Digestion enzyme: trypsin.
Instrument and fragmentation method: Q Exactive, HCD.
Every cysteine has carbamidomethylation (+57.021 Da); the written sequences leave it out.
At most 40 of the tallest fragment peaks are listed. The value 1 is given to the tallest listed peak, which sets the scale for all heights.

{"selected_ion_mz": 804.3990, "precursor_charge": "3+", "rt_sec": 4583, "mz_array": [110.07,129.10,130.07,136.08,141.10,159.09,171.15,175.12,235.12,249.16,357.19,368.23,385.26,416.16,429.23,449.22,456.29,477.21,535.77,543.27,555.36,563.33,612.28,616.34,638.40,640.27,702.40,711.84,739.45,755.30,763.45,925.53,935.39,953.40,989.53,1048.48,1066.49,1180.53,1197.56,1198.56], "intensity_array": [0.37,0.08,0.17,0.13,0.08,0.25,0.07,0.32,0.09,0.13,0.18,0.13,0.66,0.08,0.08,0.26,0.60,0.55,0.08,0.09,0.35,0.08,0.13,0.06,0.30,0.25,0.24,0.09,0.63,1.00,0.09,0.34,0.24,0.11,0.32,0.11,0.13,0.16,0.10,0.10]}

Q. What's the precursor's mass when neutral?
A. (m/z − 1.00728) × 3 = 2410.175 Da.

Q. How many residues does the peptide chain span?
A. Residues: 19.

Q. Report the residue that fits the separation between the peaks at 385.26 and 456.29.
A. The gap equals 71.03 and corresponds to alanine (A), which has a residue mass of 71.04.

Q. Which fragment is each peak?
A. 175.12 y1+ +R | 385.26 y3+ +PL | 456.29 y4+ +A | 555.36 y5+ +V | 702.40 y6+ +M(ox) | 989.53 y8+ +WT | 616.34 y9++ +K(gg) | 477.21 b4+ | 640.27 b5+ +Y | 755.30 b6+ +D | 953.40 b8+ +PT | 1066.49 b9+ +I | 1180.53 b10+ +N | 711.84 b11++ +K(gg) | 368.23 y3-NH3+ | 638.40 y6-CH4SO+ | 739.45 y7-CH4SO+ | 925.53 y8-CH4SO+ | 935.39 b8-H2O+ | 1048.48 b9-H2O+ | 449.22 a4+ | 612.28 a5+ | 357.19 NK(gg) internal | 416.16 HYD internal | 429.23 K(gg)W internal | 543.27 NK(gg)W internal | 110.07 imm H | 136.08 imm Y | 159.09 imm W

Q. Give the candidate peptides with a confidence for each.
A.
1) (pyro)-QVEHYDPTINK(gg)WTM(ox)VAPLR	confident, 99%

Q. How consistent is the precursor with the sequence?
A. Compared with the calculated m/z (804.3986), the error amounts to +0.5 ppm.

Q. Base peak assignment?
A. Ion: b6+. m/z: 755.30. Corresponds to the first 6 residues (QVEHYD), charge 1+.

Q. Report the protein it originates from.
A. Ectoderm-neural cortex protein 1 (ENC1, O14682), residues 413 to 431.

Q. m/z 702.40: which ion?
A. For m/z 702.40, the assignment is y6+: the last 6 residues (MVAPLR), charge 1+.